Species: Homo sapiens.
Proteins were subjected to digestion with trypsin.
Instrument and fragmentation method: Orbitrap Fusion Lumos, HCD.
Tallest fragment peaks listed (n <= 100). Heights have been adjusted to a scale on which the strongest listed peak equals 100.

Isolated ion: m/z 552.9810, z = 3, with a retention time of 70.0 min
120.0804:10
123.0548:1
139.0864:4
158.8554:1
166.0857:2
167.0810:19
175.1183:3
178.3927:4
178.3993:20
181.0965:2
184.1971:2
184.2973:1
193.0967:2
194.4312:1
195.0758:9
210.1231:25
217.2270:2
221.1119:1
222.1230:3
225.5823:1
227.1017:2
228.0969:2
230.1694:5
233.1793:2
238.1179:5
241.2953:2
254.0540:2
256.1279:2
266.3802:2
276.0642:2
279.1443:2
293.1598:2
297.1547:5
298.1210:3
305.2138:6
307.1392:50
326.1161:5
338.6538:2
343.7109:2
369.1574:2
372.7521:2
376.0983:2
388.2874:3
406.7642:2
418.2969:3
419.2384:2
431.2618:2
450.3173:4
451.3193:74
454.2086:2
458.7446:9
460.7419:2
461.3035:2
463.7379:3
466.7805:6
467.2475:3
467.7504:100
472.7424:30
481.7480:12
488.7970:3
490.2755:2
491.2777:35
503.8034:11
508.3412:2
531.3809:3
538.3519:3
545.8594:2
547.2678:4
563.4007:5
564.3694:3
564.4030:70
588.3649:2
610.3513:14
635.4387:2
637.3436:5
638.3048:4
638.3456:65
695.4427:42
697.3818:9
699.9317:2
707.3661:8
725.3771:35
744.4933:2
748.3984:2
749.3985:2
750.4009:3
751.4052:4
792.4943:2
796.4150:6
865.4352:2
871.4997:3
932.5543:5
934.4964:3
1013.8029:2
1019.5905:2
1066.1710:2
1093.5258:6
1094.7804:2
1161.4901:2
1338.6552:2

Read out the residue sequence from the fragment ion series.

Since the precursor at m/z 552.9810 has charge 3+, its neutral mass is 1655.921 Da.

y series from the C-terminal end, starting value H2O + H+ (19.018):
y1 451.3193: +432.3015 = K(+304.21)
y2 564.4030: +113.0837 = L/I
y3 695.4427: +131.0397 = M
y4 792.4943: +97.0516 = P
y 932.5543: +140.0600 = a gap, not read here
y 1019.5905: +87.0362 = S
Going from the last y ion to the whole peptide (MH+): 637.34 = possibly F + W, or M(+15.99) + W, after taking off the terminal +304.21

From a start of one proton (1.007), the b ions read from the N-terminal end:
b 491.2777: +490.2704 = possibly W, or A + D, or E + G, after taking off the terminal +304.21
b 638.3456: +147.0679 = F
b 725.3771: +87.0315 = S
b 796.4150: +71.0379 = A
b 865.4352: +69.0202 = S(-18.01)
b 1093.5258: +228.0906 = possibly M + P, or N + N
From the last b ion up to MH+ less water: 545.39 = possibly K(+304.21) + L/I

That gives [490.2704]FSAS[Dehydrated]PMLK[TMTpro]; these steps do not settle the rest. Read L as L or I.

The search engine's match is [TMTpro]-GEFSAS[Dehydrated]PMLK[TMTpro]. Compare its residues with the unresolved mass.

- [TMTpro]-GE: calculated 490.271, observed 490.2704
Its calculated mass is 1655.920 Da, and the precursor gives 1655.921.

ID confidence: good
Assignments: 120.0804: immonium F | 139.0864: int(S[Dehydrated]P-CO) | 167.0810: int(S[Dehydrated]P) | 228.0969: int(SAS[Dehydrated]) | 238.1179: int(AS[Dehydrated]P) | 298.1210: int(S[Dehydrated]PM) | 305.2138: cleaved tag | 369.1574: int(AS[Dehydrated]PM) | 431.2618: y5++ | 451.3193: y1+ | 466.7805: y6++ | 491.2777: b2+ | 564.4030: y2+ | 610.3513: a3+ | 638.3456: b3+ | 695.4427: y3+ | 697.3818: a4+ | 707.3661: b4-H2O+ | 725.3771: b4+ | 792.4943: y4+ | 796.4150: b5+ | 865.4352: b6+ | 932.5543: y6+ | 1019.5905: y7+ | 1093.5258: b8+